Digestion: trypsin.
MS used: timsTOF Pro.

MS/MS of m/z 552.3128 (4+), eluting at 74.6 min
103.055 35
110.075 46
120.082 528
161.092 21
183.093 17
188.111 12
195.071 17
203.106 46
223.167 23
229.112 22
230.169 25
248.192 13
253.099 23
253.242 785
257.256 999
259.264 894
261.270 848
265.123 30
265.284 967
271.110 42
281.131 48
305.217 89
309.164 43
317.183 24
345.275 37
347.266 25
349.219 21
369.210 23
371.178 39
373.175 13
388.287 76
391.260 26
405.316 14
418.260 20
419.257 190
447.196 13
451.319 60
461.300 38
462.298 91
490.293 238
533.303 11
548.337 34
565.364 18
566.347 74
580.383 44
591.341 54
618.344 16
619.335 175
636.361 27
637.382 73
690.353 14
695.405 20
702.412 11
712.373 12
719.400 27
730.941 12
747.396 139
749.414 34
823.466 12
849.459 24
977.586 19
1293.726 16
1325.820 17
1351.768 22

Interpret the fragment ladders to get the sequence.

From precursor m/z 552.3128 and charge 4+, the neutral mass comes to 2205.222 Da.

y series from the C-terminal end, starting value H2O + H+ (19.018):
y1 451.319: +432.301 = K(+304.21)
y2 566.347: +115.028 = D
y3 637.382: +71.035 = A
Step from the last y ion to MH+: 1568.85 = an unassigned stretch

Series: b; read from: N-terminus; start: a proton (1.007):
b1 419.257: +418.250 = N with the terminal +304.21
b2 490.293: +71.036 = A
b3 619.335: +129.042 = E
b4 747.396: +128.061 = Q

The complement of y 637.382 lies 822.46 from b 747.396: an unassigned stretch

That gives (+304.21)-NAEQ[822.46 Da]ADK(+304.21); these steps do not settle the rest.

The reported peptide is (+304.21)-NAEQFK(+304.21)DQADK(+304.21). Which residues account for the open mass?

FK(+304.21)DQ accounts for the 822.46 gap (calc. 822.456).
The peptide's calculated mass is 2205.221 Da.

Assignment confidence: 99%
Fragment matches: 120.082 = immonium F, 490.293 = b2, 419.257 = b1, 619.335 = b3, 747.396 = b4, 462.298 = a2, 566.347 = y2, 637.382 = y3, 451.319 = y1, 591.341 = a3, 548.337 = y2-H2O, 719.400 = a4, 391.260 = a1, 695.405 = internal FK(+304.21)D, 823.466 = internal QFK(+304.21)D